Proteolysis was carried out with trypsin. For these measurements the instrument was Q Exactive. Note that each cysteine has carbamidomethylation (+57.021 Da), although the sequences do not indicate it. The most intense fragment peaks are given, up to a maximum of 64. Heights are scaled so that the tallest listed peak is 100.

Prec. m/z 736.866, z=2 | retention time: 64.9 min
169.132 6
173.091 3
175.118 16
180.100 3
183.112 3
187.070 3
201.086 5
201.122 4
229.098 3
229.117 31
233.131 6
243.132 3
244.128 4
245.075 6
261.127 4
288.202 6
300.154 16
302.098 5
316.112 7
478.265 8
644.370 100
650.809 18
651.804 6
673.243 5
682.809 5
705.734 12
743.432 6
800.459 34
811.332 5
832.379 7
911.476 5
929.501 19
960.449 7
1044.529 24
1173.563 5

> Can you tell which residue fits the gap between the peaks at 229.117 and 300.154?
The observed gap, 71.037, agrees with the residue mass of alanine (A), 71.037.

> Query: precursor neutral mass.
From (m/z − 1.00728) × 2 we get 1471.717 Da.

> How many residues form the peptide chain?
The peptide has 14 residues.

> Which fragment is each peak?
- int. TA, 173.09
- y1, 175.12
- int. DA, 187.07
- int. AE, 201.09
- a2, 201.12
- b2, 229.12
- int. ED, 245.08
- y2, 288.20
- b3, 300.15
- int. DEG, 302.10
- int. DAE, 316.11
- y6, 644.37
- y7, 743.43
- y8, 800.46
- y9, 929.50
- y10, 1044.53
- y11, 1173.56

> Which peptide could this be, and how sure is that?
LDAEDEGVPSTAIR
Probability correct: 0.99

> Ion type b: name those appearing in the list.
b2 and b3.

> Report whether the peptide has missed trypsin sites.
Zero.

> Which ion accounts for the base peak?
Peak at m/z 644.370, assigned y6: the last 6 residues (PSTAIR), charge 1+.